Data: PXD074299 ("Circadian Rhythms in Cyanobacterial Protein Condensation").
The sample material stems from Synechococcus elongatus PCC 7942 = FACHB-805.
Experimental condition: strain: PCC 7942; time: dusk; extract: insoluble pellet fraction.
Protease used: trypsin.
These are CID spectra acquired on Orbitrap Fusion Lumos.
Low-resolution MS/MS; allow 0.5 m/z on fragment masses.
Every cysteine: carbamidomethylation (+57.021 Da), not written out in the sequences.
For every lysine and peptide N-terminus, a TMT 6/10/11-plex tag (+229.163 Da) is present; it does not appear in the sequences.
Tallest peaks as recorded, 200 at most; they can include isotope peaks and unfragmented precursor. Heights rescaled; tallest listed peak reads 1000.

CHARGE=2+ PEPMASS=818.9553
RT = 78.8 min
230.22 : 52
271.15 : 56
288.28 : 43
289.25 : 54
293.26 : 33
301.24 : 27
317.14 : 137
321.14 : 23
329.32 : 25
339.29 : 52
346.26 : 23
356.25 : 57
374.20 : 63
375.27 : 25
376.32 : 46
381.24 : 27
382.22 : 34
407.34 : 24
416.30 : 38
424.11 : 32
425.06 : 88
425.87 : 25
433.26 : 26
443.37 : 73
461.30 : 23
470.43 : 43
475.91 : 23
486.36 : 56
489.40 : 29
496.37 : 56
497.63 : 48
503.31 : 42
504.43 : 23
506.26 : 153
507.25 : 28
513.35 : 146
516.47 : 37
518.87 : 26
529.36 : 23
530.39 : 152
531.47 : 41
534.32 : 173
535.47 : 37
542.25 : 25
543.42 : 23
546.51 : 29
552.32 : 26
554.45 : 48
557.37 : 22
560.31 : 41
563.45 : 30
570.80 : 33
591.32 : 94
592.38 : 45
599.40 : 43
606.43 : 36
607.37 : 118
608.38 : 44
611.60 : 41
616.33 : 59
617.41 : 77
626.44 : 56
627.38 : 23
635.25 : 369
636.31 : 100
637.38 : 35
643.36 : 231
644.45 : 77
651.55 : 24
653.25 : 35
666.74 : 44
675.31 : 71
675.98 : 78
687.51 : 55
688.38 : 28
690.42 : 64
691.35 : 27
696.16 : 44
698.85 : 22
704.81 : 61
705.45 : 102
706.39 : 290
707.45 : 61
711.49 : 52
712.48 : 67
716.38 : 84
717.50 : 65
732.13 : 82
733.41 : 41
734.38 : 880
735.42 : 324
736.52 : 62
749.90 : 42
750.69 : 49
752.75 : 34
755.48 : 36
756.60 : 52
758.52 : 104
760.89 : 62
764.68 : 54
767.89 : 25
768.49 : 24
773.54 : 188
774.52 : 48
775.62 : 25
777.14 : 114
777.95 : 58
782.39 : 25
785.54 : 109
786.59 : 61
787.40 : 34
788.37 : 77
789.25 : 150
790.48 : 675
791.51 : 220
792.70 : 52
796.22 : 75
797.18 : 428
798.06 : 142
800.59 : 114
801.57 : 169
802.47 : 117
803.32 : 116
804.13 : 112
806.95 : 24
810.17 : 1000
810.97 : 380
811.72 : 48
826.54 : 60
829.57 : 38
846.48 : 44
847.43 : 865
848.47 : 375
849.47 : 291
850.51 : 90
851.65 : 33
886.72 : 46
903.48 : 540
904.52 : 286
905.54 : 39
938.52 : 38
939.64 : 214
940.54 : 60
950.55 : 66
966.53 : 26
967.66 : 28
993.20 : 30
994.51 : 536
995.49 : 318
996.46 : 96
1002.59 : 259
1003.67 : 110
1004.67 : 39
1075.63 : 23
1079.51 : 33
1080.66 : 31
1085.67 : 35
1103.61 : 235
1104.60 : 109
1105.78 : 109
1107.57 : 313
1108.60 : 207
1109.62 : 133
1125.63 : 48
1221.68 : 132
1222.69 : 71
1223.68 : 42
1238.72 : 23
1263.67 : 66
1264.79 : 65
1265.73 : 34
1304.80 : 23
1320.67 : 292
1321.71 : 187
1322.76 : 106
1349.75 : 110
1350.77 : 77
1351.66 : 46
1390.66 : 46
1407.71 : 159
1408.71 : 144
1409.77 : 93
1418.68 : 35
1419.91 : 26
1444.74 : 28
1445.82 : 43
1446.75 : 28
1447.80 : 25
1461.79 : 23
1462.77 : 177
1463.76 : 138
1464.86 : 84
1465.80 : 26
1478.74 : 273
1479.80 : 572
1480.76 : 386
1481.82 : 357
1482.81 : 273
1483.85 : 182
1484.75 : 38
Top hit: SGCTVIFLNQLR
Assignment confidence: 0.99
Modifications: only the fixed ones
Formula: C69[13C]4H122N19[15N]O20S
Theoretical neutral mass: 1635.8970 Da
Intensity explained: 51%
Bonds covered: 11 of 11
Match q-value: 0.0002
Source protein: Protein RecA (recA, Q31RD9)
Location: 190-201
Observed mass: 1635.896 Da
Stretches of unproven order: none
Peak identities:
y2-NH3	271.15
y2	288.28
a1	289.25
b1	317.14
a2	346.26
b2-H2O	356.25
b2	374.20
y3	416.30
a3	506.26
y4-NH3	513.35
y4	530.39
y4 M+1	531.47
b3	534.32
b3 M+1	535.47
a4	607.37
b4	635.25
b4 M+1	636.31
y5	643.36
y5 M+1	644.45
a5	706.39
b5-H2O	716.38
b5	734.38
b5 M+1	735.42
y6	790.48
y6 M+1	791.51
precursor-H2O^2	810.17
b6	847.43
b6 M+1	848.47
y7	903.48
y7 M+1	904.52
b7	994.51
b7 M+1	995.49
y8	1002.59
y8 M+1	1003.67
y9-H2O	1085.67
y9	1103.61
y9 M+1	1104.60
b8	1107.57
b8 M+1	1108.60
b9	1221.68
b9 M+1	1222.69
y10	1263.67
y10 M+1	1264.79
y11	1320.67
y11 M+1	1321.71
b10	1349.75
b10 M+1	1350.77
b11-H2O	1444.74
b11	1462.77
b11 M+1	1463.76